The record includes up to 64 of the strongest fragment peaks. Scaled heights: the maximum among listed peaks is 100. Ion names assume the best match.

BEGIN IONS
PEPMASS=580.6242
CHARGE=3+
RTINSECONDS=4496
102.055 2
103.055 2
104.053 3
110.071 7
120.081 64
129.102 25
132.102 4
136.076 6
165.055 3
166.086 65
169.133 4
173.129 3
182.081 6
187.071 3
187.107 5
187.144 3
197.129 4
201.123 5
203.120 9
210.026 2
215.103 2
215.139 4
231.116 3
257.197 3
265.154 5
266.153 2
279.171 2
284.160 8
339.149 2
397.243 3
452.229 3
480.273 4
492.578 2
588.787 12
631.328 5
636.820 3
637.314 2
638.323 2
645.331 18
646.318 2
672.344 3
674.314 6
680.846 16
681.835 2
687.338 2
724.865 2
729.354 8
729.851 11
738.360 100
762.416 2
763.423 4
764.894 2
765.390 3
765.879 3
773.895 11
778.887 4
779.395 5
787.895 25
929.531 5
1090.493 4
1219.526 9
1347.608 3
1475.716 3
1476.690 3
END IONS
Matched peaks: y1 +F = 166.086; y2 +V = 265.154; b2 +KK = 257.197; b2++ = 129.102; b10++ = 588.787; b11++ +L = 645.331; b12++ +A = 680.846; b13 +D = 1475.716; b13++ = 738.360; b14++ +V = 787.895; b11-NH3++ = 636.820; b13-H2O++ = 729.354; b13-NH3++ = 729.851; b14-H2O++ = 778.887; int(EG) = 187.071; int(DV-CO) = 187.107; int(DV) = 215.103; immonium E = 102.055; immonium M = 104.053; immonium F = 120.081; b14-H2O++ iso1 = 779.395
Proposed sequence: KKEGSERMTELADVF
Probability correct: 0.90
Mods: none
Molecular formula: C74H122N20O26S
Calculated mass: 1738.8560 Da
Error: -3.0 ppm
Explained intensity: 69%
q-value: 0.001
Organism: Homo sapiens
Order not shown by the fragments: E3-E10

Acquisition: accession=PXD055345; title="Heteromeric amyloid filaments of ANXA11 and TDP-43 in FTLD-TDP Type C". The sample was prepared from Homo sapiens. Recorded for this sample: material: prefrontal cortex, sarkosyl-insoluble filament extract; clinical group: FTLD-TDP type C; extract: sarkosyl-insoluble, chymotrypsin digest; fraction: 2. Digestion was done with chymotrypsin. Fragmentation by HCD; spectra measured on Q Exactive Plus.